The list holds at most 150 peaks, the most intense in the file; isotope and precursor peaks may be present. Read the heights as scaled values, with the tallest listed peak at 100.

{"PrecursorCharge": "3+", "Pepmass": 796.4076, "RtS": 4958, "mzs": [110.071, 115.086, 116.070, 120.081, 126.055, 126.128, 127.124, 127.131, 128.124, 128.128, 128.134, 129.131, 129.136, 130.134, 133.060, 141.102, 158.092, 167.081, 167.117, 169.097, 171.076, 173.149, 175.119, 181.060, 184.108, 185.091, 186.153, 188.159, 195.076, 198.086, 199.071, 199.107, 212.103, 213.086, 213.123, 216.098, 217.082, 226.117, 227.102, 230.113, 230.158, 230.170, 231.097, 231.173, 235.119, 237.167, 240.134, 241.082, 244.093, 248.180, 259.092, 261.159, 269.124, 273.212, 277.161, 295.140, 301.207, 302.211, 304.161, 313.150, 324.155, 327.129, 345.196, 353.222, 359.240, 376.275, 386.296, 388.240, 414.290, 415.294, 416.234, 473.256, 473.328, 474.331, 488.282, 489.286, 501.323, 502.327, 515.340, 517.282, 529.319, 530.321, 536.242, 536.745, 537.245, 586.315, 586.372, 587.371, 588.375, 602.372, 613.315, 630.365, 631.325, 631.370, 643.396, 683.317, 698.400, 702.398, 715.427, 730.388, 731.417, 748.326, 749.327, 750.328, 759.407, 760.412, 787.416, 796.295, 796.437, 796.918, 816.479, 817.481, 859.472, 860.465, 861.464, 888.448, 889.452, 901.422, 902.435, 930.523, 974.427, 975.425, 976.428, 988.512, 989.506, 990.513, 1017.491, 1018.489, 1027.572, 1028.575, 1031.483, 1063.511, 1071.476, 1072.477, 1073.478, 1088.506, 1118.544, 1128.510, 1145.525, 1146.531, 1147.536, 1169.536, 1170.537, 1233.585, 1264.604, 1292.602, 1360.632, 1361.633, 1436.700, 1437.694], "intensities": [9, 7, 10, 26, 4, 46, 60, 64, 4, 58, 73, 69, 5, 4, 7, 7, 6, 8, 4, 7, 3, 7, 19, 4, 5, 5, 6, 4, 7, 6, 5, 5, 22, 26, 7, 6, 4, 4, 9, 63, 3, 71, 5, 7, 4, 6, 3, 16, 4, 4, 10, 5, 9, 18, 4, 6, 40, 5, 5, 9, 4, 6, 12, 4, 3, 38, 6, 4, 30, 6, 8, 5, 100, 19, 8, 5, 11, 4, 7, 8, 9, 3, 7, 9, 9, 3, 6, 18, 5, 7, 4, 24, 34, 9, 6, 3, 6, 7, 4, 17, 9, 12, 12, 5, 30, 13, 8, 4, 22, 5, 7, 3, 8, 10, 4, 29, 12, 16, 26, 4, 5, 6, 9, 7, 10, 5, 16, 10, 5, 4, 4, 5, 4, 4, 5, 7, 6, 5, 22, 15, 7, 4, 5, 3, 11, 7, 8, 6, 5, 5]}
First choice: (tmt)-AISEEEEEVDPNTQNPK(tmt) [99%]
Precursor mass error: +4.4 ppm
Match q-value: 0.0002
Taxon: Homo sapiens
Annotated peaks: 473.328 = y2, 128.134 = tag reporter, 230.170 = whole tag, 129.131 = tag reporter, 127.131 = tag reporter, 127.124 = tag reporter, 128.128 = tag reporter, 126.128 = tag reporter, 301.207 = b1, 376.275 = y1, 759.407 = b5, 414.290 = b2, 888.448 = b6, 630.365 = b4, 474.331 = y2 13C, 587.371 = y3, 273.212 = a1, 1017.491 = b7, 760.412 = b5 13C, 889.452 = b6 13C, 501.323 = b3, 1018.489 = b7 13C, 313.150 = PNT internal, 731.417 = a5, 631.370 = b4 13C, 1360.632 = b10, 602.372 = a4, 816.479 = y5, 231.173 = whole tag 13C, 386.296 = a2, 295.140 = PNT-H2O internal, 327.129 = DPN internal, 237.167 = y2 2+, 698.400 = y4-NH3, 415.294 = b2 13C, 1361.633 = b10 13C, 588.375 = y3 13C, 1027.572 = y7, 129.136 = tag reporter, 302.211 = b1 13C, 130.134 = tag reporter, 715.427 = y4, 1028.575 = y7 13C, 930.523 = y6, 128.124 = tag reporter, 502.327 = b3 13C, 817.481 = y5 13C
Likely also present: (tmt)-ALDVSASDDEIAR/2 at m/z 795.91, with 175.119 = y1, 359.240 = y3, 488.282 = y4, 529.319 = b3, 988.512 = b8

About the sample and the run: Taxonomy: Homo sapiens. Conditions of this sample: strain: KKU-055; material: biliary tract cancer cells; extract: whole proteome. Proteins were proteolysed with trypsin. The mass spectrometer used for acquisition was Q Exactive.